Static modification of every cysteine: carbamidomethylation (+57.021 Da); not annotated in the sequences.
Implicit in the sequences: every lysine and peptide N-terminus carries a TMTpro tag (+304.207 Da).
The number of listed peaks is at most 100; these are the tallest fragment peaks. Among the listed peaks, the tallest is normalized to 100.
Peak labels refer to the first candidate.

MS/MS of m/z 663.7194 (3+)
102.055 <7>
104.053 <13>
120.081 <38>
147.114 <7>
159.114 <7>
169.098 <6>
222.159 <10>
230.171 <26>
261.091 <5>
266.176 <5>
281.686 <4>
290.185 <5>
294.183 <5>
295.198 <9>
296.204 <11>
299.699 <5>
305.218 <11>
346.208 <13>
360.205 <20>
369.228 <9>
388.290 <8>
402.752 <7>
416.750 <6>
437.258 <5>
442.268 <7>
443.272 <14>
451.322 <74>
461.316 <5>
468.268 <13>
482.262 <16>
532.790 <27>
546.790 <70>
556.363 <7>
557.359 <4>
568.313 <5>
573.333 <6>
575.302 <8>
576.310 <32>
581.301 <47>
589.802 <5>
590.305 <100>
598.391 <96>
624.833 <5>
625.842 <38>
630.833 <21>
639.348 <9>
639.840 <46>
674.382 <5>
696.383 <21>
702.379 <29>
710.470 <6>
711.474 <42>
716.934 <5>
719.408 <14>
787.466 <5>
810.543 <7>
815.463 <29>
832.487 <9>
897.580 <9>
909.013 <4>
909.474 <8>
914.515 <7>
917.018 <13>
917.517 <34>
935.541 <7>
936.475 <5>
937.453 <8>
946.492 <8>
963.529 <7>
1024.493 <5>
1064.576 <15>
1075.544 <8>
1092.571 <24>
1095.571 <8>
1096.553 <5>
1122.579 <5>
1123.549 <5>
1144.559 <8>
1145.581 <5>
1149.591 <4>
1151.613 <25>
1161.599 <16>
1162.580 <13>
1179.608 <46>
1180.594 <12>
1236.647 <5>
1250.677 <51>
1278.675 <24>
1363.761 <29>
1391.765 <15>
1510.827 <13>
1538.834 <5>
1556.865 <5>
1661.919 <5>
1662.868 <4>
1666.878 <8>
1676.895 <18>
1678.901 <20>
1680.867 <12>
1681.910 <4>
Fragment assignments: 451.322 y(1) | 598.391 y(2) | 299.699 y(2)(2+) | 711.474 y(3) | 810.543 y(4) | 897.580 y(5) | 461.316 b(1) | 719.408 b(3) | 360.205 b(3)(2+) | 832.487 b(4) | 416.750 b(4)(2+) | 963.529 b(5) | 1092.571 b(6) | 546.790 b(6)(2+) | 1179.608 b(7) | 590.305 b(7)(2+) | 1278.675 b(8) | 639.840 b(8)(2+) | 1391.765 b(9) | 696.383 b(9)(2+) | 1538.834 b(10) | 1510.827 y(10)-H2O | 573.333 b(2)-NH3 | 702.379 b(3)-NH3 | 815.463 b(4)-NH3 | 1075.544 b(6)-NH3 | 1161.599 b(7)-H2O | 1162.580 b(7)-NH3 | 581.301 b(7)-H2O(2+) | 630.833 b(8)-H2O(2+) | 1064.576 a(6) | 1151.613 a(7) | 1250.677 a(8) | 1363.761 a(9) | 261.091 internal ME | 102.055 imm(E) | 104.053 imm(M) | 120.081 imm(F) | 305.218 intact tag
ID: REEIMESVLFK [99%]
PTMs: only the fixed ones
Error: +5.1 ppm
Backbone bonds with an ion: 9 of 10
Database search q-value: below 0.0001
Source protein: Ataxin-2 (Atxn2, O70305)
Residues: 291-301
Taxon: Mus musculus
Measured neutral mass: 1988.136 Da

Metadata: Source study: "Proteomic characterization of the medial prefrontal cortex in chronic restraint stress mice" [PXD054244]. Species: Mus musculus. Recorded for this sample: material: medial prefrontal cortex. Enzyme: trypsin. Analysis was carried out on Orbitrap Fusion Lumos.